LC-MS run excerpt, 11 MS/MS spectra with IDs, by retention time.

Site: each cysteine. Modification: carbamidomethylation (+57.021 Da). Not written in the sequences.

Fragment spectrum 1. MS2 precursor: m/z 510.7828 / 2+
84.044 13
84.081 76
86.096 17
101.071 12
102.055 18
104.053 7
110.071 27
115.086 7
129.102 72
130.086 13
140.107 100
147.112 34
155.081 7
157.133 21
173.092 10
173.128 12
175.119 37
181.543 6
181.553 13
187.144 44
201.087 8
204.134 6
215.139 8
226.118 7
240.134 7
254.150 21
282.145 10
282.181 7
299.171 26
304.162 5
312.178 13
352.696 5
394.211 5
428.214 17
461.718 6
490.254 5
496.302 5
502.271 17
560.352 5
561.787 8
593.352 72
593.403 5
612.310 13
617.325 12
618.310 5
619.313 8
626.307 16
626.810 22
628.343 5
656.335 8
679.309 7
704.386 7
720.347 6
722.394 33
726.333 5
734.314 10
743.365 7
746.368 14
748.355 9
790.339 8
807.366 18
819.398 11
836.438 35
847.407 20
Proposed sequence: K(+56.03)NEPK(+56.03)HR (probable)
Backbone bonds with an ion: 6 of 6
Matched peaks:
ion	m/z
imm E-H2O	84.044
imm E	102.055
imm H	110.071
a1	157.133
y1	175.119
b2-NH3	282.145
b2	299.171
y2	312.178
y5-H2O(2+)	352.696
b3	428.214
y3	496.302
precursor-NH3(2+)	502.271
y4	593.352
y5-H2O	704.386
y5	722.394
y6	836.438

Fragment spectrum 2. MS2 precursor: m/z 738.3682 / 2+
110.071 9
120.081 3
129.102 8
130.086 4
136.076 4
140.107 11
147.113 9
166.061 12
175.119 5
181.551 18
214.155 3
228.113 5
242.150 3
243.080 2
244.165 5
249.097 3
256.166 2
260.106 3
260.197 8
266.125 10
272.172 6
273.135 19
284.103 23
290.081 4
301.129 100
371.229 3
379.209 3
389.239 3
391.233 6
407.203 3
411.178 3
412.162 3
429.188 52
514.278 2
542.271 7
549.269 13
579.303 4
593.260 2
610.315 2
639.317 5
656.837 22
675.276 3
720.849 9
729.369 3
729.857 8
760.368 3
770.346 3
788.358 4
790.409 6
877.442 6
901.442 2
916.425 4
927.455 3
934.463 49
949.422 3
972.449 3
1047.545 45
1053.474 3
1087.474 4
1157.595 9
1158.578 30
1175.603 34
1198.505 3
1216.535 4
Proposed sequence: YHQIGSGK(+56.03)CEIK (probable)
Backbone bonds with an ion: 10 of 11
Matched peaks:
ion	m/z
imm H	110.071
y1-H2O	129.102
y1-NH3	130.086
imm Y	136.076
y1	147.113
int(QI-CO)	214.155
int(QI)	242.150
y2	260.197
int(HQ)	266.125
a2	273.135
int(CE)	290.081
b2	301.129
y3-H2O	371.229
int(HQI)	379.209
y3	389.239
b3-H2O	411.178
b3-NH3	412.162
b3	429.188
a4	514.278
b4	542.271
y4	549.269
y10-H2O(2+)	579.303
y11(2+)	656.837
precursor-H2O(2+)	729.369
precursor-NH3(2+)	729.857
y6	790.409
y7	877.442
b8	927.455
y8	934.463
y9	1047.545
y10-H2O	1157.595
y10-NH3	1158.578
y10	1175.603
b10	1216.535

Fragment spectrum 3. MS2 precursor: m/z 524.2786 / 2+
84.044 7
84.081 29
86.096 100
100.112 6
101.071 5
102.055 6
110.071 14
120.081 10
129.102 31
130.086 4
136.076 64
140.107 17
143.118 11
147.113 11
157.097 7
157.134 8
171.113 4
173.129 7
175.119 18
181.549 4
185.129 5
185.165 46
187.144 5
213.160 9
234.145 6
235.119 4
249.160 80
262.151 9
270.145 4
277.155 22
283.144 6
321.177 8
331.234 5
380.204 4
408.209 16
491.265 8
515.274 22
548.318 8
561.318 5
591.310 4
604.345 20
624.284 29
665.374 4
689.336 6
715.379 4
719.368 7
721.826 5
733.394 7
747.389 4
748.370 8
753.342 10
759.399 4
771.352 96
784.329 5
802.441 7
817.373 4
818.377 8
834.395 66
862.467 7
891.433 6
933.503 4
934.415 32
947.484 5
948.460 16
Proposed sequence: VIDDTNITR as its M+1 isotope (probable)
Backbone bonds with an ion: 5 of 8
Matched peaks:
ion	m/z
imm L/I	86.096
y1	175.119
a2	185.165
b2	213.160
y5	604.345
y6	719.368
y7-NH3	817.373
y7-NH3 iso1	818.377
y7	834.395
y8	947.484

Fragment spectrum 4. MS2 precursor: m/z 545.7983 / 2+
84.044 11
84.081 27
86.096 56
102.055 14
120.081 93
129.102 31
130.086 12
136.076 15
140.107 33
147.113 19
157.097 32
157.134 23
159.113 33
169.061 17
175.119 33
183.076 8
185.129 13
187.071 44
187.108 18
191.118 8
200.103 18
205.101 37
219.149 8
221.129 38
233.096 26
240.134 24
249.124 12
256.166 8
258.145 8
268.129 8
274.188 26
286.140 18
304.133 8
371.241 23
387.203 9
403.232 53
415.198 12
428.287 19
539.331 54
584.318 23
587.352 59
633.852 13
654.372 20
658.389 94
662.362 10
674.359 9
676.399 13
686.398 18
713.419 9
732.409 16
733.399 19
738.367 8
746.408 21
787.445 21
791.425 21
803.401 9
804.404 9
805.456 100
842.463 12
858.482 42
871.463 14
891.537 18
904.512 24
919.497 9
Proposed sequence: EGVFAK(+56.03)EVR (probable)
Backbone bonds with an ion: 7 of 8
Matched peaks:
ion	m/z
imm E-H2O	84.044
a1	102.055
imm F	120.081
int(GV-CO)	129.102
int(GV)	157.097
b2-H2O	169.061
y1	175.119
b2	187.071
int(AK(+56.03))	256.166
a3	258.145
b3-H2O	268.129
y2	274.188
b3	286.140
y3	403.232
b4-H2O	415.198
y4	587.352
y5	658.389
y6-H2O	787.445
y6	805.456

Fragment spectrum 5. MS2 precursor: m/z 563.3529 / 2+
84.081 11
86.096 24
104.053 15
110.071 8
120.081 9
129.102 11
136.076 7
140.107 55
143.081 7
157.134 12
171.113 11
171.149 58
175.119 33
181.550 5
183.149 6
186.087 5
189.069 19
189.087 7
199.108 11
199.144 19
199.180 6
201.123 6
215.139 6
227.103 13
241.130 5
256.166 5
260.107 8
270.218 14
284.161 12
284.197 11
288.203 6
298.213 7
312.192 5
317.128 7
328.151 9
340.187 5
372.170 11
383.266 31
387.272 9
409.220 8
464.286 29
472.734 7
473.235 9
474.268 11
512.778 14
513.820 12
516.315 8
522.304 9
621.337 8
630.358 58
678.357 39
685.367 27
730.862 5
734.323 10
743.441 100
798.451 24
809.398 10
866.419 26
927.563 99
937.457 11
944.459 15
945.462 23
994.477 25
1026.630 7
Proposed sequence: VVK(+56.03)LNEVIR (probable)
Backbone bonds with an ion: 8 of 8
Matched peaks:
ion	m/z
imm L/I	86.096
a2	171.149
y1	175.119
b2	199.144
int(K(+56.03)L-CO)	270.218
int(VK(+56.03))	284.197
y2	288.203
int(K(+56.03)L)	298.213
b3	383.266
y3	387.272
y7(2+)	464.286
y8(2+)	513.820
y4	516.315
y5	630.358
y6	743.441
y7	927.563
y8	1026.630

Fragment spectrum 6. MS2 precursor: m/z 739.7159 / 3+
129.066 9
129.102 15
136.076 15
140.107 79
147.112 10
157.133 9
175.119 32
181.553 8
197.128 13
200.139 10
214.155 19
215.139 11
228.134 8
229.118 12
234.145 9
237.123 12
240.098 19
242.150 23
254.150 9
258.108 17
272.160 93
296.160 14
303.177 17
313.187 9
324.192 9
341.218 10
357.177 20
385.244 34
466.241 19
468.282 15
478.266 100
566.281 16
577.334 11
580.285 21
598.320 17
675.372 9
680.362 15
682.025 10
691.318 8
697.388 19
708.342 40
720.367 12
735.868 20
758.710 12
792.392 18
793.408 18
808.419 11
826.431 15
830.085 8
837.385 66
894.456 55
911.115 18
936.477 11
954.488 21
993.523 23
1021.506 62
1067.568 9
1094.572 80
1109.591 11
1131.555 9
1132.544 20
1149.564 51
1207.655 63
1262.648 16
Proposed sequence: QLVEQVEQIQK(+56.03)EQNYQR as its M+1 isotope (probable)
Backbone bonds with an ion: 14 of 16
Matched peaks:
ion	m/z
imm Y	136.076
y1	175.119
a2	214.155
b2	242.150
y2	303.177
b3-NH3	324.192
b3	341.218
int(VEQ)	357.177
y3	466.241
y8-H2O(2+)	566.281
y4	580.285
b5	598.320
b6-NH3	680.362
y5-NH3	691.318
b6	697.388
y5	708.342
b7-H2O	808.419
b7	826.431
y6	837.385
b8-H2O	936.477
b8	954.488
y7	1021.506
b9	1067.568
y8-H2O	1131.555
y8-NH3	1132.544
y8	1149.564
y9	1262.648

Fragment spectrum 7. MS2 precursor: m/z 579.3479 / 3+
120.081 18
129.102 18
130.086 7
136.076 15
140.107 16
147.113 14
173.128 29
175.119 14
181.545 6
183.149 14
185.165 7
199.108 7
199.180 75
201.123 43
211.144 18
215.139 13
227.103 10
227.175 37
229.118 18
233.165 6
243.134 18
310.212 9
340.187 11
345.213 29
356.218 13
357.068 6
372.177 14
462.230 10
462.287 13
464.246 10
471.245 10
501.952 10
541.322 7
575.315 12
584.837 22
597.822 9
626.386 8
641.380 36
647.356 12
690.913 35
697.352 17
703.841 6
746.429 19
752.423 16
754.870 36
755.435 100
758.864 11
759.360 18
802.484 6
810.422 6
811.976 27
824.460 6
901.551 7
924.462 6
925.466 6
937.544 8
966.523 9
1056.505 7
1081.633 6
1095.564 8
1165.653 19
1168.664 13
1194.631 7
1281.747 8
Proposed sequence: LLEVLSGERLPK(+56.03)PTK (probable)
Backbone bonds with an ion: 9 of 14
Matched peaks:
ion	m/z
y1-H2O	129.102
y1-NH3	130.086
y1	147.113
int(LS-CO)	173.128
int(LP-CO)	183.149
int(PT)	199.108
a2	199.180
int(LS)	201.123
int(LP)	211.144
int(LE-CO)	215.139
b2	227.175
int(EV)	229.118
int(LE)	243.134
y3	345.213
b3	356.218
y9(2+)	541.322
y10(2+)	584.837
y5	626.386
y11(2+)	641.380
y12(2+)	690.913
y13-H2O(2+)	746.429
y13(2+)	755.435
y14(2+)	811.976
y9	1081.633
y10	1168.664
y11	1281.747

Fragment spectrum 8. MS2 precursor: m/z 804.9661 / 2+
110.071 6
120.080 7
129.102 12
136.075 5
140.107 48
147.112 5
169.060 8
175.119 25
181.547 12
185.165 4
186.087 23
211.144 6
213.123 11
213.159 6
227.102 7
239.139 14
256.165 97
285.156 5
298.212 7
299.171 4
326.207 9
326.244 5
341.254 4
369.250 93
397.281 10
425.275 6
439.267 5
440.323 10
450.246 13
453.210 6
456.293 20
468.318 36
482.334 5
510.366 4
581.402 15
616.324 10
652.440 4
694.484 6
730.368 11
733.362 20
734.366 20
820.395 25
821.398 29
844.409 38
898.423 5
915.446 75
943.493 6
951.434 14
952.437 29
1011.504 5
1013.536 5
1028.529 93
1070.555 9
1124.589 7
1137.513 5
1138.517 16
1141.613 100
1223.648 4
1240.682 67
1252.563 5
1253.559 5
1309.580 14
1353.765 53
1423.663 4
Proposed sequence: AK(+56.03)LVILANNCPALR (probable)
Backbone bonds with an ion: 10 of 13
Matched peaks:
ion	m/z
y1	175.119
int(LV-CO)	185.165
int(AN)	186.087
int(LV)	213.159
b2-NH3	239.139
b2	256.165
int(K(+56.03)L)	298.212
int(LAN)	299.171
int(LVI)	326.244
a3	341.254
b3	369.250
int(K(+56.03)LV)	397.281
y4-NH3	439.267
a4	440.323
y4	456.293
b4	468.318
int(K(+56.03)LVI)	510.366
b5	581.402
y5	616.324
b6	694.484
y6	730.368
y7	844.409
y8-NH3	898.423
y8	915.446
y9-NH3	1011.504
y9	1028.529
y10-NH3	1124.589
y10	1141.613
y11-NH3	1223.648
y11	1240.682
y12	1353.765

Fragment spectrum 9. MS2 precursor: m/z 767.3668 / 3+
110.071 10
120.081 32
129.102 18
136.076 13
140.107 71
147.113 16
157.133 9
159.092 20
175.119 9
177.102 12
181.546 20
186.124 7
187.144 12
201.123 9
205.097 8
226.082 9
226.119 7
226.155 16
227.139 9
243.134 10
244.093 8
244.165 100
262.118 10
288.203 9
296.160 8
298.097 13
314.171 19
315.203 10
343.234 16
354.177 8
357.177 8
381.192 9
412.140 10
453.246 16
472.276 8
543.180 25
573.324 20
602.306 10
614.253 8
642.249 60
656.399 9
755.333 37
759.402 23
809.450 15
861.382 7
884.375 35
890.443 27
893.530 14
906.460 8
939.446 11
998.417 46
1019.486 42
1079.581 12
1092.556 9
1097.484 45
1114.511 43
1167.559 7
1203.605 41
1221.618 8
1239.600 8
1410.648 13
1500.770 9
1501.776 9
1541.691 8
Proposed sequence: HCNMVLENVK(+56.03)EMWTEVPK (probable)
Backbone bonds with an ion: 16 of 17
Matched peaks:
ion	m/z
imm H	110.071
y1-H2O	129.102
y1	147.113
imm W	159.092
int(EN-H2O)	226.082
y2-H2O	226.155
y2-NH3	227.139
int(LE)	243.134
int(EN)	244.093
y2	244.165
int(K(+56.03)E-H2O)	296.160
b2	298.097
int(K(+56.03)E)	314.171
y3	343.234
int(LEN)	357.177
b3	412.140
y4	472.276
b4	543.180
y5	573.324
y9(2+)	602.306
a5	614.253
b5	642.249
b6	755.333
y6	759.402
b7	884.375
y7	890.443
b8	998.417
y8	1019.486
b9	1097.484
y9	1203.605
b11	1410.648
b12	1541.691

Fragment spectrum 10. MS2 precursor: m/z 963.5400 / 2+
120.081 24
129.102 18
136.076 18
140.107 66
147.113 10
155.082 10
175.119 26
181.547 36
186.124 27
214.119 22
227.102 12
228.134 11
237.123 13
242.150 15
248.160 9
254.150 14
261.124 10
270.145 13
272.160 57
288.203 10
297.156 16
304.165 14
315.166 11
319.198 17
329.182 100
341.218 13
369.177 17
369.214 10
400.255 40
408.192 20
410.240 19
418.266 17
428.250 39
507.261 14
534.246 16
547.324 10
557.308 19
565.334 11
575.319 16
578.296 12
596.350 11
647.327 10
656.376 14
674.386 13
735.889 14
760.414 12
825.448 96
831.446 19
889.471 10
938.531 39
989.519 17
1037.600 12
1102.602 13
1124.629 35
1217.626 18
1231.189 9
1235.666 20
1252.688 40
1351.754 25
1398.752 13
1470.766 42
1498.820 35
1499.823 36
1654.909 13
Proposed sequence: SK(+56.03)GVFVQSVLPYFVATK (probable)
Backbone bonds with an ion: 14 of 16
Matched peaks:
ion	m/z
imm F	120.081
y1-H2O	129.102
imm Y	136.076
y1	147.113
int(VQ)	228.134
int(K(+56.03)G)	242.150
y2	248.160
b2-H2O	254.150
int(PY)	261.124
b2	272.160
int(VQS-H2O)	297.156
int(GVF)	304.165
int(VQS)	315.166
y3	319.198
b3	329.182
int(K(+56.03)GV)	341.218
y4-H2O	400.255
int(PYF)	408.192
b4-H2O	410.240
y4	418.266
b4	428.250
int(PYFV)	507.261
y5-H2O	547.324
b5-H2O	557.308
y5	565.334
b5	575.319
int(PYFVA)	578.296
b6-H2O	656.376
b6	674.386
y7	825.448
b15-NH3(2+)	831.446
b8	889.471
y8	938.531
y9	1037.600
y10	1124.629
y11-NH3	1235.666
y11	1252.688
y12	1351.754
y13	1498.820
y13 iso1	1499.823
y15	1654.909

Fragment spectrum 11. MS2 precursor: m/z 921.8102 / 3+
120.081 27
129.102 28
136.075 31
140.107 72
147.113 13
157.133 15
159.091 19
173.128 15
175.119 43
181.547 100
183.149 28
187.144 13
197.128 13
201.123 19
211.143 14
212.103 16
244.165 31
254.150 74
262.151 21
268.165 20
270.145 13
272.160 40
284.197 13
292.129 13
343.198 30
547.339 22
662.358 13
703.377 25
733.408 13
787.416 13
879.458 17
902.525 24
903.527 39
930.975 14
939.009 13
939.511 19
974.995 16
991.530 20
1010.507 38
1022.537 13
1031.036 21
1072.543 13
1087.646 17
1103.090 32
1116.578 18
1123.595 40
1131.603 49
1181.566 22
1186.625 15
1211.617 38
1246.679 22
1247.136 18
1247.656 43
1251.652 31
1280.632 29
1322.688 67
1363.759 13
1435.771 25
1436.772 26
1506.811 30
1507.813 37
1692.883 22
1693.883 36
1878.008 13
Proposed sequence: ASLACGPMVK(+56.03)WAIAQLNYADMLKR (probable)
Backbone bonds with an ion: 13 of 23
Matched peaks:
ion	m/z
imm Y	136.075
imm W	159.091
y1	175.119
a3	244.165
b3-H2O	254.150
b3	272.160
b4	343.198
y4	547.339
y6	733.408
y15(2+)	939.009
y15(2+) iso1	939.511
y8	1010.507
y9	1123.595
y10	1251.652
y11	1322.688
y12	1435.771
y12 iso1	1436.772
y13	1506.811
y13 iso1	1507.813
y14	1692.883
y14 iso1	1693.883

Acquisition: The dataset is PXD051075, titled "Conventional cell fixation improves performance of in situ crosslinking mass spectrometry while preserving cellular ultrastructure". Organisms in this study: Escherichia coli and Homo sapiens. Conditions of this sample: strain: A549; material: cells; treatment: 4% formaldehyde fixation; dose: 1 mM labeling reagent; time: 30 min labeling; medium: Ham's F-12K with 10% FBS. Proteolytic enzyme: trypsin. Note that the data were acquired on Orbitrap Eclipse with HCD fragmentation.